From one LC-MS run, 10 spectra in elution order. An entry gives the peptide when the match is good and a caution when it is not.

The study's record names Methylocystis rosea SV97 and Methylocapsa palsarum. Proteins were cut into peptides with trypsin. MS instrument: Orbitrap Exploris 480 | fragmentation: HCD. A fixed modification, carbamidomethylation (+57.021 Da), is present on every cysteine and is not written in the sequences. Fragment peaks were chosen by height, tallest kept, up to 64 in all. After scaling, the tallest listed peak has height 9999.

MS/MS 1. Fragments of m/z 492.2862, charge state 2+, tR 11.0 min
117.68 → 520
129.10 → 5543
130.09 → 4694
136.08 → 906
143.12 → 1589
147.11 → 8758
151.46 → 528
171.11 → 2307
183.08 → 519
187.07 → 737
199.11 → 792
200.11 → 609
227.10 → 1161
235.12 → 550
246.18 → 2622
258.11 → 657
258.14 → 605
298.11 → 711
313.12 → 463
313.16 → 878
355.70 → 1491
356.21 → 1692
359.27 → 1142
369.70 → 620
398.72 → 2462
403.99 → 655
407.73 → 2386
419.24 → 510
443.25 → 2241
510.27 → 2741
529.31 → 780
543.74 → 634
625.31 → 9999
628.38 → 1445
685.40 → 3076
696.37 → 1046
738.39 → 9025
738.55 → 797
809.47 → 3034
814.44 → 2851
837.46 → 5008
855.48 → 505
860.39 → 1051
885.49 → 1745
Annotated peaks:
147.11,y1 +K
246.18,y2 +V
359.27,y3 +I
628.38,y6 +PGD
200.11,b2 +AQ
356.21,b3 +R
510.27,b5 +PG
625.31,b6 +D
313.16,b6^2+
738.39,b7 +I
369.70,b7^2+
837.46,b8 +V
419.24,b8^2+
129.10,y1-18
130.09,y1-17
183.08,b2-17
809.47,a8
Best candidate: AQRPGDIVK (confidence 99%)

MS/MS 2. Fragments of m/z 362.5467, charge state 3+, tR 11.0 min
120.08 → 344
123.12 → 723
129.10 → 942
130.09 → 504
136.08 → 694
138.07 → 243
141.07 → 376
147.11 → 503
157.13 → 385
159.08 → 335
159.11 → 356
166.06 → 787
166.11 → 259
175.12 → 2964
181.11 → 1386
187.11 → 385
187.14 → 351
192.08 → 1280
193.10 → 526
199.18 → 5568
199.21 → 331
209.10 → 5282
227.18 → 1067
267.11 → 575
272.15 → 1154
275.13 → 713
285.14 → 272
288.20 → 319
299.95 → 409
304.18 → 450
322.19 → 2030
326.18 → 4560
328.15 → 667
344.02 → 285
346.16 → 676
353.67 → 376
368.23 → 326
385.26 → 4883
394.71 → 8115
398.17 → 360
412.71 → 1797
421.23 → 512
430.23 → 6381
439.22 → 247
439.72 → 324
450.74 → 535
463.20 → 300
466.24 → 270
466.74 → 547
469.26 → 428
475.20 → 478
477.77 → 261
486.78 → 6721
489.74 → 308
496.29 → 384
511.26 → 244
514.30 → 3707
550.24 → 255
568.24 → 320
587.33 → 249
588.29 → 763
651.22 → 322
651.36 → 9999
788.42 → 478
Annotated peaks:
175.12,y1 +R
288.20,y2 +L
385.26,y3 +P
514.30,y4 +E
651.36,y5 +H
326.18,y5^2+
788.42,y6 +H
394.71,y6^2+
430.23,y7^2+ +A
486.78,y8^2+ +L
227.18,b2 +LL
368.23,y3-17
496.29,y4-18
421.23,y7-18^2+
477.77,y8-18^2+
199.18,a2
181.11,int AH-28
209.10,int AH
267.11,int HE
275.13,int HH
322.19,int LAH
346.16,int AHH
475.20,int AHHE
Best candidate: LLAHHEPLR (confidence 99%)
Taxon: Methylocapsa palsarum

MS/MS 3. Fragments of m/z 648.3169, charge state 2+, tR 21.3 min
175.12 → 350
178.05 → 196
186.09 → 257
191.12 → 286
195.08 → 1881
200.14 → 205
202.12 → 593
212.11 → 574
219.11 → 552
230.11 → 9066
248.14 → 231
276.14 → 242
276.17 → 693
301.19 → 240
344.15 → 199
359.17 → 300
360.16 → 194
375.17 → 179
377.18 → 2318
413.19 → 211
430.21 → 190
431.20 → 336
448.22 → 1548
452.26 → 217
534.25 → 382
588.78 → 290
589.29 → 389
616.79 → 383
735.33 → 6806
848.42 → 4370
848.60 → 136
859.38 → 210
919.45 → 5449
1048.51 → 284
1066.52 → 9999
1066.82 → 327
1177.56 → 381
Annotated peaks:
175.12,y1 +R
276.17,y2 +T
534.25,y4 +EE
735.33,y6 +SN
848.42,y7 +I
919.45,y8 +A
1066.52,y9 +F
230.11,b2 +TQ
377.18,b3 +F
448.22,b4 +A
1048.51,y9-18
1177.56,y10-17
588.78,y10-18^2+
212.11,b2-18
359.17,b3-18
360.16,b3-17
430.21,b4-18
431.20,b4-17
202.12,a2
191.12,int FA-28
219.11,int FA
248.14,int QF-28
276.14,int QF
589.29,y10-18^2+ isotope
Best candidate: TQFAISNEETR (confidence 99%)
Taxon: Methylocapsa palsarum

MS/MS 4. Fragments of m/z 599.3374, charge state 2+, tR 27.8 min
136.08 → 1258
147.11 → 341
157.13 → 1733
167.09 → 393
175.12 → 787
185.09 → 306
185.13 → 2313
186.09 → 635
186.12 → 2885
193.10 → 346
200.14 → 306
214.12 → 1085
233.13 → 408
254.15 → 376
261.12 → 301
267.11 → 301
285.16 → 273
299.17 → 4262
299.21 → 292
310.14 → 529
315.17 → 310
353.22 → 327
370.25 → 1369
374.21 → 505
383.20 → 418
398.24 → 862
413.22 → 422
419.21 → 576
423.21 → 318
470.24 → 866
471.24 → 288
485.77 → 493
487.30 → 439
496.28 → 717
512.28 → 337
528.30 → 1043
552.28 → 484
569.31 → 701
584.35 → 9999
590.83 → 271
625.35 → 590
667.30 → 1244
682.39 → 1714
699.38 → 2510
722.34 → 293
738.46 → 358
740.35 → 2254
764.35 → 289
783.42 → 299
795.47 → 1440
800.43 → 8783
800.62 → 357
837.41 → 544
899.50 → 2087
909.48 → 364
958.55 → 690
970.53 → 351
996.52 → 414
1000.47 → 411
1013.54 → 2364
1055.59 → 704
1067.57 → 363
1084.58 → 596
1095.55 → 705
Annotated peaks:
175.12,y1 +R
374.21,y3 +AQ
487.30,y4 +L
584.35,y5 +P
699.38,y6 +D
800.43,y7 +T
899.50,y8 +V
1013.54,y9 +N
1084.58,y10 +A
185.13,b2 +LA
299.17,b3 +N
398.24,b4 +V
996.52,y9-17
157.13,a2
370.25,a4
590.83,prec-17^2+
186.09,int AN
186.12,int NV-28
214.12,int NV
285.16,int ANV
315.17,int NVT
Best candidate: LANVTDPLAQR (confidence 99%)
Taxon: Methylocapsa palsarum

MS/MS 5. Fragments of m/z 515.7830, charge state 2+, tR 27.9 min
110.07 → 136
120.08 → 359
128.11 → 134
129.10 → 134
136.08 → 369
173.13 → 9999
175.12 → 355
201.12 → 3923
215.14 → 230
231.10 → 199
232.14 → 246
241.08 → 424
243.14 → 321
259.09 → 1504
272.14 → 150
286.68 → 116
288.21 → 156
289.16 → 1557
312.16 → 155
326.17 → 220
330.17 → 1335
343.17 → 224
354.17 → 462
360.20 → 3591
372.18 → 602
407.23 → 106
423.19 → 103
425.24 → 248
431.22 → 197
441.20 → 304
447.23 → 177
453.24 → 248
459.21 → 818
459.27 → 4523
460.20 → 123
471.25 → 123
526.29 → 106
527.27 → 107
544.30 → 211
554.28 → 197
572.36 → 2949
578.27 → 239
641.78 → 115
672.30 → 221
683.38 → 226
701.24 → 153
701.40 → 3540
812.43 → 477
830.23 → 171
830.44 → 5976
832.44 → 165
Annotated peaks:
175.12,y1 +R
232.14,y2 +G
289.16,y3 +G
360.20,y4 +A
572.36,y6 +VI
286.68,y6^2+
701.40,y7 +E
830.44,y8 +E
201.12,b2 +SL
330.17,b3 +E
459.21,b4 +E
272.14,y3-17
343.17,y4-17
683.38,y7-18
812.43,y8-18
312.16,b3-18
441.20,b4-18
173.13,a2
431.22,a4
215.14,int LE-28
231.10,int EE-28
241.08,int EE-18
243.14,int LE
259.09,int EE
354.17,int LEE-18
372.18,int LEE
Best candidate: SLEEVIAGGR (confidence 70%); SLEEIVAGGR (confidence 25%)
The peaks leave doubt about the order of one residue pair.

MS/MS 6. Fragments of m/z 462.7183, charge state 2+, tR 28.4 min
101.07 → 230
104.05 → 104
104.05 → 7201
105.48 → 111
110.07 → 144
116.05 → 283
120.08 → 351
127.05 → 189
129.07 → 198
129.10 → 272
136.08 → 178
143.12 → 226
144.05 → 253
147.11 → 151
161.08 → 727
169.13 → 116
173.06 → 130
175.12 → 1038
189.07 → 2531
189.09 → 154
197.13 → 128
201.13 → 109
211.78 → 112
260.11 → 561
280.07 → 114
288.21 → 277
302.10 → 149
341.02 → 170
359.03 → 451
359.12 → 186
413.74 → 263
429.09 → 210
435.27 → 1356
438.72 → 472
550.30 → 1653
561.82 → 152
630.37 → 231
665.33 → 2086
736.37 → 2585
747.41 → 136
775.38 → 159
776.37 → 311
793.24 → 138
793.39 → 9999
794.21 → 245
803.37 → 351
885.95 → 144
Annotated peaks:
175.12,y1 +R
288.21,y2 +I
435.27,y3 +F
550.30,y4 +D
665.33,y5 +D
736.37,y6 +A
793.39,y7 +G
189.07,b2 +MG
260.11,b3 +A
775.38,y7-18
776.37,y7-17
161.08,a2
101.07,int GA-28
129.07,int GA
302.10,int ADD
359.12,int GADD
104.05,immonium M
120.08,immonium F
Best candidate: MGADDFIR (confidence 99%)
Taxon: Methylocapsa palsarum

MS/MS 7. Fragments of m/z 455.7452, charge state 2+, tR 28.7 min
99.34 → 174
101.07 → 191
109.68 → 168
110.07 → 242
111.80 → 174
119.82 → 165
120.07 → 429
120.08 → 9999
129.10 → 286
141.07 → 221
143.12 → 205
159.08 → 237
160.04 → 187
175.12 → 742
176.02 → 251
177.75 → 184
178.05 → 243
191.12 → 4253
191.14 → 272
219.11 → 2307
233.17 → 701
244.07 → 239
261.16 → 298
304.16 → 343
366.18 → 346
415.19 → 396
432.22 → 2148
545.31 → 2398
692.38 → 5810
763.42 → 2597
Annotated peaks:
175.12,y1 +R
304.16,y2 +E
432.22,y3 +Q
545.31,y4 +I
692.38,y5 +F
763.42,y6 +A
219.11,b2 +FA
366.18,b3 +F
415.19,y3-17
191.12,a2
233.17,int FI-28
261.16,int FI
101.07,immonium Q
120.08,immonium F
Best candidate: FAFIQER (confidence 99%)

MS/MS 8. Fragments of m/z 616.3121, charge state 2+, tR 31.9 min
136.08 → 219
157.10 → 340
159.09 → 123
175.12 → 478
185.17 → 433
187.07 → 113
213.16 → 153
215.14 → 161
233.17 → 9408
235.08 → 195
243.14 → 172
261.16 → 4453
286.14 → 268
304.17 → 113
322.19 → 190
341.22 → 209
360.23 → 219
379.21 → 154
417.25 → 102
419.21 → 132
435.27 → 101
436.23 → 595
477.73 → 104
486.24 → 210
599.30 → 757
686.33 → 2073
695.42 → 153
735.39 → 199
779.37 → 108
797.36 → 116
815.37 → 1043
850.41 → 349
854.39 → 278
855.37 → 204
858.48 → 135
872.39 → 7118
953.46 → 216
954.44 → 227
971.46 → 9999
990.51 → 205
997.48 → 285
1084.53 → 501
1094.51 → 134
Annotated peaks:
175.12,y1 +R
322.19,y2 +F
379.21,y3 +G
436.23,y4 +G
599.30,y5 +Y
686.33,y6 +S
815.37,y7 +E
872.39,y8 +G
971.46,y9 +V
486.24,y9^2+
261.16,b2 +FI
360.23,b3 +V
417.25,b4 +G
419.21,y4-17
797.36,y7-18
854.39,y8-18
855.37,y8-17
953.46,y9-18
954.44,y9-17
233.17,a2
157.10,int VG
185.17,int IV-28
187.07,int GE
213.16,int IV
286.14,int VGE
136.08,immonium Y
Best candidate: FIVGESYGGFR (confidence 99%)
Taxon: Methylocapsa palsarum

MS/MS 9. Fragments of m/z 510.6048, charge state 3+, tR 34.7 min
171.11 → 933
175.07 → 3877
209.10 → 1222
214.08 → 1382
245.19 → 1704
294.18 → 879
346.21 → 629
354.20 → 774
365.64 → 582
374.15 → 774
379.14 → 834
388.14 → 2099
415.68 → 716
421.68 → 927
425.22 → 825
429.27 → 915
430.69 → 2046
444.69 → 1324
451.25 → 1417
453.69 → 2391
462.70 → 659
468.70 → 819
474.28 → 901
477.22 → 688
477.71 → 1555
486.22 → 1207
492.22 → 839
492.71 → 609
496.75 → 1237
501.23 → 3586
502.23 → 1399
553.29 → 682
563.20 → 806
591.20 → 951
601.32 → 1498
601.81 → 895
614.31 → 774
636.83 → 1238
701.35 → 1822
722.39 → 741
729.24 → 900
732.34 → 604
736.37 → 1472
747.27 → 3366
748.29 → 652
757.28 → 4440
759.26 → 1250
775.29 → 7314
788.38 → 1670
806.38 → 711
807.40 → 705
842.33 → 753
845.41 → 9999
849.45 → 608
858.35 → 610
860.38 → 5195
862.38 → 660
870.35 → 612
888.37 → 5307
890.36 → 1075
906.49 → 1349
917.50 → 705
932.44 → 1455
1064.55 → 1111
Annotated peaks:
294.18,y2 +FK
425.22,y3 +M
917.50,y7
1064.55,y8 +F
601.32,y9^2+ +H
636.83,y10^2+ +A
496.75,b9^2+
553.29,b10^2+ +L
Best candidate: SGIAHFLEHLMFK (confidence 90%)

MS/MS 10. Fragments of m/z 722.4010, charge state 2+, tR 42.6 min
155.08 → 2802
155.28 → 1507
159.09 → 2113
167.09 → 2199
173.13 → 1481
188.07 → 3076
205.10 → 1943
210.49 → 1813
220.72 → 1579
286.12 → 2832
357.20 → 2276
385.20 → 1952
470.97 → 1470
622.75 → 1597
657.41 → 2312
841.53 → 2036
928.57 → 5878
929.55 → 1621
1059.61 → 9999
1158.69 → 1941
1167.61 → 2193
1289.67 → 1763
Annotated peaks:
657.41,y5
841.53,y7 +AI
928.57,y8 +S
1059.61,y9 +M
1158.69,y10 +V
155.08,b2 +GP
286.12,b3 +M
385.20,b4 +V
357.20,a4
Best candidate: GPMVMSAIQQLLR (confidence 95%)
Taxon: Methylocapsa palsarum